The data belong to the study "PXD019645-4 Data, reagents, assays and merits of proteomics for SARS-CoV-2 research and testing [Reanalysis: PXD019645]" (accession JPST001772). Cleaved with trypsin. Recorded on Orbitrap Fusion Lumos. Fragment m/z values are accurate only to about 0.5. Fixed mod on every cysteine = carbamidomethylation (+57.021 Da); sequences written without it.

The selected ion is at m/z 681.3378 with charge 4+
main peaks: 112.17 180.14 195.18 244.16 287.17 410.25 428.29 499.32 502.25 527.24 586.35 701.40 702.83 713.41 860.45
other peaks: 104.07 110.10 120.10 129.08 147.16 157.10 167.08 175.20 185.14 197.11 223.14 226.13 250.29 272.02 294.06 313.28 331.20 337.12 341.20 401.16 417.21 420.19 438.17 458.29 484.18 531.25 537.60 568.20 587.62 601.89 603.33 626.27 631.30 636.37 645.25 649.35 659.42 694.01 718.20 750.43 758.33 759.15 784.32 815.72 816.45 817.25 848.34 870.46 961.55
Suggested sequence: DPGEARPDITHQSLLMLM(ox)DSPLNR (good) / DPGEARPDITHQSLLM(ox)LMDSPLNR (speculative)
Modifications: oxidation on M18; Molecular formula: C114H188N34O39S2; Calculated monoisotopic mass: 2721.3214 Da; Precursor mass error: +0.2 ppm; Explained intensity: 23%; Backbone bonds with an ion: 10 of 23; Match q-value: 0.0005; Stretches of unproven order: D1-R6, P7-Q12, L15-M16, P21-N23
Identified fragments, taking the likeliest candidate: 586.35: y5, 195.18: b2-H2O, 701.40: y6, 702.83: b13^2, 499.32: y4, 750.43: b14-H2O^2, 659.42: b12^2, 626.27: b6, 175.20: y1, 185.14: a2, 110.10: Imm-H, 603.33: y10^2, 250.29: y4^2, 568.20: y5-H2O, 848.34: y7, 961.55: y8, 157.10: y1-H2O, 104.07: Imm-M